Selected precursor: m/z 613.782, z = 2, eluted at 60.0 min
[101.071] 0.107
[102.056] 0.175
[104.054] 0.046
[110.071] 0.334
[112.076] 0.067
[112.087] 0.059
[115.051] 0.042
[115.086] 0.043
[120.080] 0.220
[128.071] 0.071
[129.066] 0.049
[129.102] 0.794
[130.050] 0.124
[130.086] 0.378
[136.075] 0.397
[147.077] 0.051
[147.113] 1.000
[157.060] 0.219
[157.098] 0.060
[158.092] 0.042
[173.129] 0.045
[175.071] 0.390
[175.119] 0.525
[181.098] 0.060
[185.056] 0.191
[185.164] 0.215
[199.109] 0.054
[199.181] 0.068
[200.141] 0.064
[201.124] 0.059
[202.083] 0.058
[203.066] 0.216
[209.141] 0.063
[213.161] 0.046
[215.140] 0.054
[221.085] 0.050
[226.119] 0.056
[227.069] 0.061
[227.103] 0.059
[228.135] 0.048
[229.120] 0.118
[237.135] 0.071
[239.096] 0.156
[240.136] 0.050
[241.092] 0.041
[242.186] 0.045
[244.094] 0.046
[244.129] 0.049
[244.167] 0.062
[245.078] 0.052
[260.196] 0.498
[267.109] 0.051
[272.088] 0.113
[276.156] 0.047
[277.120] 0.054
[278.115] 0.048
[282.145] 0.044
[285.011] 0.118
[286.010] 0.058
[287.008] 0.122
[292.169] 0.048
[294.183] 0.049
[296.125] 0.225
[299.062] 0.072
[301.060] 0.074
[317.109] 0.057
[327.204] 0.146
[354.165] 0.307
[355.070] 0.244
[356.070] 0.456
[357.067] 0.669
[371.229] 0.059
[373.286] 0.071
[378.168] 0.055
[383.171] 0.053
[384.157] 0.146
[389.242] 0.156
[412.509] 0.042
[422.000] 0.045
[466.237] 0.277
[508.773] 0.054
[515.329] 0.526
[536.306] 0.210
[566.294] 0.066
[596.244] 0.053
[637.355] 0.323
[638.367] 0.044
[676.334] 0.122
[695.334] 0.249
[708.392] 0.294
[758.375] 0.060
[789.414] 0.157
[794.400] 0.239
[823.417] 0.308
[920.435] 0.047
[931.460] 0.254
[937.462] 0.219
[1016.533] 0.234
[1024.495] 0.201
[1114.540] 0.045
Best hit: N(deam)SSNDATFEIK, probability 99%
Modified residues: deamidation on N1; Calculated mass: 1225.5463 Da; Explained intensity: 38%; Backbone bonds with an ion: 9 of 10; Order not shown by the fragments: N1-S2
Peak identities: 147.113 is y1 +K; 260.196 is y2 +I; 389.242 is y3 +E; 536.306 is y4 +F; 637.355 is y5 +T; 708.392 is y6 +A; 823.417 is y7 +D; 937.462 is y8 +N; 1024.495 is y9 +S; 203.066 is b2 +N(deam)S; 129.102 is y1-H2O; 130.086 is y1-NH3; 242.186 is y2-H2O; 371.229 is y3-H2O; 920.435 is y8-NH3; 185.056 is b2-H2O; 272.088 is b3-H2O; 175.071 is a2; 317.109 is SND internal; 378.168 is TFE internal; 102.056 is imm. E; 120.080 is imm. F

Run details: The sample was obtained from Homo sapiens. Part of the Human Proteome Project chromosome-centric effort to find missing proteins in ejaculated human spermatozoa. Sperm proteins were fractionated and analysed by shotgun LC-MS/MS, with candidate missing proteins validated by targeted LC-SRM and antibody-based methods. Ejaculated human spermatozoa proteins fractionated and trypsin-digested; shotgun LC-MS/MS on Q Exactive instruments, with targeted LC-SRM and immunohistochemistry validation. The sample: material: ejaculated spermatozoa. The proteins underwent trypsin digestion. These are HCD spectra.